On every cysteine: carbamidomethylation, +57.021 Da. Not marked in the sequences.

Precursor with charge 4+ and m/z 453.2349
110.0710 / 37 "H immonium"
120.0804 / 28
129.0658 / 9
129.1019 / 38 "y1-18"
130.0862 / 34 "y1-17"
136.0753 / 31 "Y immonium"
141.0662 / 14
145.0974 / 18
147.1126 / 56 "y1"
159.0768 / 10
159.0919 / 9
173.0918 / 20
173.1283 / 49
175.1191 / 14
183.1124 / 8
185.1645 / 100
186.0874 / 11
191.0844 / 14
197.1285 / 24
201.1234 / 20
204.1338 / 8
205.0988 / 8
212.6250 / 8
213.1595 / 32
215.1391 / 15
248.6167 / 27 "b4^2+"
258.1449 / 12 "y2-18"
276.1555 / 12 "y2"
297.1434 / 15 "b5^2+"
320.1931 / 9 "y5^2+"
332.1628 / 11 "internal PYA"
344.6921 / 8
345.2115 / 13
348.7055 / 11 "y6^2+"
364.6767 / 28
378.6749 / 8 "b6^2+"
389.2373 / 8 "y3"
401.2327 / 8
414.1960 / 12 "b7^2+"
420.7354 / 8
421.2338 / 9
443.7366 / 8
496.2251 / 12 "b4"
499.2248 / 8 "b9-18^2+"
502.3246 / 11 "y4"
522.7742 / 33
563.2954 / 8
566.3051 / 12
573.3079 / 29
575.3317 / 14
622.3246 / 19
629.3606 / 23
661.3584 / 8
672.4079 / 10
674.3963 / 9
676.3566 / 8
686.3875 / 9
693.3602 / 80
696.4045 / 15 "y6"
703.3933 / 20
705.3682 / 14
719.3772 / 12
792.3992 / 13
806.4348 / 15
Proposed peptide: SHRDPYATSVGHLIEK, secure
Molecular formula: C79H124N24O25
Theoretical neutral mass: 1808.9169 Da
Share of listed intensity explained: 30%
Backbone bonds with an ion: 10 of 15
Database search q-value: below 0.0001

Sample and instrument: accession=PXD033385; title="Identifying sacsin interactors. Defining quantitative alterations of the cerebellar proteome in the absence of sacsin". The study's record names Homo sapiens and Mus musculus. Sample details: strain: C57BL/6; material: cerebellum; genotype: Sacs knockout; extract: whole tissue lysate (8 M urea); method: Orbitrap Exploris 480. Enzyme: trypsin. Fragmented by HCD.